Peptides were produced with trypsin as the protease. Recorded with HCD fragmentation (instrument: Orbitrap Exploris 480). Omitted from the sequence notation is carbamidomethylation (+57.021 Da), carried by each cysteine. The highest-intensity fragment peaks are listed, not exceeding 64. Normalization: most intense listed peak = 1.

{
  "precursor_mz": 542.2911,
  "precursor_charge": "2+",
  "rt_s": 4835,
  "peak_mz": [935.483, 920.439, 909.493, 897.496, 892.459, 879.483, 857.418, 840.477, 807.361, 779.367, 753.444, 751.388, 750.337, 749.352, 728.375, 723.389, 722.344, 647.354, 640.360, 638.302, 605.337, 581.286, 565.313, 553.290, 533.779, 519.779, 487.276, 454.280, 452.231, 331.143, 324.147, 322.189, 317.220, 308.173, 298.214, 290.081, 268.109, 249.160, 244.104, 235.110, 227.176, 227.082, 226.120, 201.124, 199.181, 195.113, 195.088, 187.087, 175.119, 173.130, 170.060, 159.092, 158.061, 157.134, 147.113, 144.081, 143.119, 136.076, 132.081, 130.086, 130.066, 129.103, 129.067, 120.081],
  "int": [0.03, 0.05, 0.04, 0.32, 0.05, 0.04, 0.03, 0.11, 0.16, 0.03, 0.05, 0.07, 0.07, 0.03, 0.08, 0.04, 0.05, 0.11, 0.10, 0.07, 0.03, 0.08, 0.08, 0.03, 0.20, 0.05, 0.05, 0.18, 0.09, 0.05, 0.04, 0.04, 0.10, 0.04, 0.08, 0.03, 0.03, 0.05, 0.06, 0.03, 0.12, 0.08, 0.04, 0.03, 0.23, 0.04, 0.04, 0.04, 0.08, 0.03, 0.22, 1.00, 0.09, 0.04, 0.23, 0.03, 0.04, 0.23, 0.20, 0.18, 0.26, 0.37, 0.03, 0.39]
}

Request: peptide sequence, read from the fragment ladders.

For the precursor at m/z 542.2911 in charge state 2+, the neutral mass is 1082.568 Da.

Starting from water plus a proton (19.018), the y series reads from the C-terminus:
y1 147.113: +128.095 = K
y3 317.220: +170.107 = perhaps A + V, or G + L/I (order unknown)
y4 454.280: +137.060 = H
y5 640.360: +186.080 = W
y6 753.444: +113.084 = L/I
y7 840.477: +87.033 = S
y8 897.496: +57.019 = G
Last y ion to whole peptide (MH+): 186.08 = W

The steps fix WGSLWH<170.107>K, where a mass stands for residues that they leave open. Leu and Ile weigh the same, so both are written L.

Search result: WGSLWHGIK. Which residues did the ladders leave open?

- GI: calculated 170.106, observed 170.107
Total: 1082.566 Da calculated, 1082.568 Da from the precursor.

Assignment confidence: 99%
Peak labels: 129.103 [y1-H2O] | 130.086 [y1-NH3] | 147.113 [y1] | 159.092 [imm. W] | 308.173 [internal HGI] | 317.220 [y3] | 331.143 [b3] | 454.280 [y4] | 533.779 [precursor-NH3++] | 640.360 [y5] | 749.352 [b6-H2O] | 753.444 [y6] | 840.477 [y7] | 879.483 [y8-H2O] | 897.496 [y8]